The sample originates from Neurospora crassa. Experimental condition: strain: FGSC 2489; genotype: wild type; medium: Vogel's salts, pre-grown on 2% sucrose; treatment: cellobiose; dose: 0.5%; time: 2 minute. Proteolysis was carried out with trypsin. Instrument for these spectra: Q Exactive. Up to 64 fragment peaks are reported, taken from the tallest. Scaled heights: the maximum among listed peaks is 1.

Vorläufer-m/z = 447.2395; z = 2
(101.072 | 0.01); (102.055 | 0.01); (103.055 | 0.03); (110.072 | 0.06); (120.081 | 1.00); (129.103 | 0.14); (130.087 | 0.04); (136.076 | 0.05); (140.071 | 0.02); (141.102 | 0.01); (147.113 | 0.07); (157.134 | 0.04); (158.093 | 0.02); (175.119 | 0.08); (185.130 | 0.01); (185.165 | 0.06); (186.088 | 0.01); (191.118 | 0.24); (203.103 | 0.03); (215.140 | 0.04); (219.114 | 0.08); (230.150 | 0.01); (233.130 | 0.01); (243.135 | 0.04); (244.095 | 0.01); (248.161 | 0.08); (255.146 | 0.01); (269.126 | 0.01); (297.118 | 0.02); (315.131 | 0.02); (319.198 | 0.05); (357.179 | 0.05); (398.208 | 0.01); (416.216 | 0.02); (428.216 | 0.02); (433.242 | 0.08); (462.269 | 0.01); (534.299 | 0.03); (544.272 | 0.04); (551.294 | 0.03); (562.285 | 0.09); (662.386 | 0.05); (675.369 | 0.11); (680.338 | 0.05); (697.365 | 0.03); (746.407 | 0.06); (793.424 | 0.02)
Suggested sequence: FAIENATK 99%
Calculated mass: 892.4654 Da
Backbone bonds with an ion: 7 of 7
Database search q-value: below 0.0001
Species: Neurospora crassa
Observed mass: 892.464 Da
Annotation:
  147.11 y1+
  248.16 y2+
  319.20 y3+
  433.24 y4+
  562.29 y5+
  675.37 y6+
  746.41 y7+
  219.11 b2+
  129.10 y1-H2O+
  130.09 y1-NH3+
  230.15 y2-H2O+
  416.22 y4-NH3+
  544.27 y5-H2O+
  191.12 a2+
  157.13 internal AI-CO
  158.09 internal NA-CO
  185.13 internal AI
  186.09 internal NA
  215.14 internal IE-CO
  243.14 internal IE
  244.10 internal EN
  297.12 internal ENA-H2O
  315.13 internal ENA
  357.18 internal IEN
  428.22 internal AIEN
  102.06 imm E
  120.08 imm F